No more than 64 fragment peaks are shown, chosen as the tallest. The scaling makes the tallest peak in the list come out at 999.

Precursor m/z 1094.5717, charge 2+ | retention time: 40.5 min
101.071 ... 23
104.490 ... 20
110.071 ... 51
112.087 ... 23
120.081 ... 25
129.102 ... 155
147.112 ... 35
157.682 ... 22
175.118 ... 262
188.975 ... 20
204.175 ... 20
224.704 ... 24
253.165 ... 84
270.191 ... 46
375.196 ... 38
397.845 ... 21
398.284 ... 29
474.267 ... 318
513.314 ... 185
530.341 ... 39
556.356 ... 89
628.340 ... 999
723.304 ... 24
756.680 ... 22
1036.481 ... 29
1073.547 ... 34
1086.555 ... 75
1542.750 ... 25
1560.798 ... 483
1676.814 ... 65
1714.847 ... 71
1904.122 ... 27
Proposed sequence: LRKDDPLTNLNTAFDVAER - fairly high, 90%
Mods: none; Monoisotopic mass: 2187.1284 Da; Mass error: +0.2 ppm; Share of listed intensity explained: 74%; From protein: Alpha-actinin-1 (Actn1, Q7TPR4)
Matched peaks: y1 (175.118), y3 (375.196), y4 (474.267), y14 (1560.798), b2 (270.191), b3 (398.284), b4 (513.314), b5 (628.340), b2-17 (253.165), imm. R-17 (112.087), imm. F (120.081)

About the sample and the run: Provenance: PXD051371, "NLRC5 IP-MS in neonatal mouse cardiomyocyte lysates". Organism(s): Mus musculus. Digest: trypsin. Tandem mass spectra were obtained on Q Exactive HF by means of HCD fragmentation.